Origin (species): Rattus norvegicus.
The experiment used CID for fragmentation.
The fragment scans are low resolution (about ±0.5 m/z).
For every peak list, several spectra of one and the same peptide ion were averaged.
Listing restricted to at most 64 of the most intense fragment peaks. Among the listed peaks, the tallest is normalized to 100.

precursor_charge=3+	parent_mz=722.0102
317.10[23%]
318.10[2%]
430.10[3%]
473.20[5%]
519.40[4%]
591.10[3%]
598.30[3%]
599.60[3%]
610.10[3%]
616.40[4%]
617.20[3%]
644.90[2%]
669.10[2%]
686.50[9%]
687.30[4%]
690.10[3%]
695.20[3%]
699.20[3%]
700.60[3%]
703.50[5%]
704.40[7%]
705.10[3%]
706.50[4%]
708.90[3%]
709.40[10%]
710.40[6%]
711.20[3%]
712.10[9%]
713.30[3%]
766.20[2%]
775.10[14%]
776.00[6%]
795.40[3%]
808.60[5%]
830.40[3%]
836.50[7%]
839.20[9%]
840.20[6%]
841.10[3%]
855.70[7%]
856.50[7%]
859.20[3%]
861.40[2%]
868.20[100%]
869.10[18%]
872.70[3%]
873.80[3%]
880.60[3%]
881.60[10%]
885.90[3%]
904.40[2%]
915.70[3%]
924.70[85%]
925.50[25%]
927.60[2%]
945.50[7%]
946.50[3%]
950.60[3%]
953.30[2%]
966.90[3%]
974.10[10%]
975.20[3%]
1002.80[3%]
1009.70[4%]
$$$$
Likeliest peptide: C(cam)GVIGEIGC(cam)SWPLTDSERK - secure
Modifications: carbamidomethylation on C1 and carbamidomethylation on C9
Theoretical neutral mass: 2163.0089 Da
Bond coverage: 7 of 18
From protein: N-acetyltaurine hydrolase (Pter, Q63530)
Residues: 164-182
Protein's organism: Rattus norvegicus
Order not shown by the fragments: C1-G2, I7-W11, P12-D15, S16-K19
Interpreted peaks:
868.20  y15(2+)
924.70  y16(2+)
317.10  b3
775.10  y13(2+)
974.10  y17(2+)
709.40  y12-H2O(2+)
839.20  y14(2+)
945.50  y8
519.40  y4
430.10  b4